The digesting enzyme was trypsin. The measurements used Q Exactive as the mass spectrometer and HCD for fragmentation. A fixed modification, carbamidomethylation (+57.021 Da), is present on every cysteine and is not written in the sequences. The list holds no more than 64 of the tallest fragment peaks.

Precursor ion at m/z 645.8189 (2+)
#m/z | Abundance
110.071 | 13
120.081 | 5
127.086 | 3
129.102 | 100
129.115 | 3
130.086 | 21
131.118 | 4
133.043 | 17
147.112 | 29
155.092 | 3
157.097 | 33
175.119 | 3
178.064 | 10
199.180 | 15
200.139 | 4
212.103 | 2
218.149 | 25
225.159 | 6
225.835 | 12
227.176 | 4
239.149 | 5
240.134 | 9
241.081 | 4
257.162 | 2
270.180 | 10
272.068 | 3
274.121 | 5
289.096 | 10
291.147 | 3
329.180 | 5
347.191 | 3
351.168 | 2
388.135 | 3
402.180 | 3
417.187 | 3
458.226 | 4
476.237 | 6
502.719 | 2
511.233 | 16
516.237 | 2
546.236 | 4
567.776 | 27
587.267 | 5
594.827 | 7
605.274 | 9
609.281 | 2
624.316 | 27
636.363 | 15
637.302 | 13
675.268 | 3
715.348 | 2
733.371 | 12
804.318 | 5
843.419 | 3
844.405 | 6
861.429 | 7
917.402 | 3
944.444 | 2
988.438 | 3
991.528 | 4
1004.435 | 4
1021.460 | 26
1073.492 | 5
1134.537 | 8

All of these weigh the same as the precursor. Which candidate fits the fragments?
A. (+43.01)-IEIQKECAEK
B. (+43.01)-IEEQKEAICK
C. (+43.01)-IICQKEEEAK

Option C, (+43.01)-IICQKEEEAK.

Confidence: 90%
Peak identities:
* 129.10 = a1
* 130.09 = y1-NH3
* 133.04 = Imm-C(cam)
* 147.11 = y1
* 157.10 = b1
* 200.14 = y2-H2O
* 218.15 = y2
* 257.16 = int. QK
* 270.18 = b2
* 274.12 = int. IC
* 289.10 = int. CQ
* 329.18 = y3-H2O
* 347.19 = y3
* 388.14 = int. EEE
* 402.18 = int. ICQ
* 417.19 = int. CQK
* 458.23 = y4-H2O
* 476.24 = y4
* 502.72 = y8-NH3^2
* 511.23 = y8^2
* 546.24 = int. CQKE
* 567.78 = y9^2
* 587.27 = y5-H2O
* 605.27 = y5
* 637.30 = precursor-NH3^2
* 733.37 = y6
* 843.42 = y7-H2O
* 844.41 = y7-NH3
* 861.43 = y7
* 944.44 = b7
* 1004.44 = y8-NH3
* 1021.46 = y8
* 1073.49 = b8
* 1134.54 = y9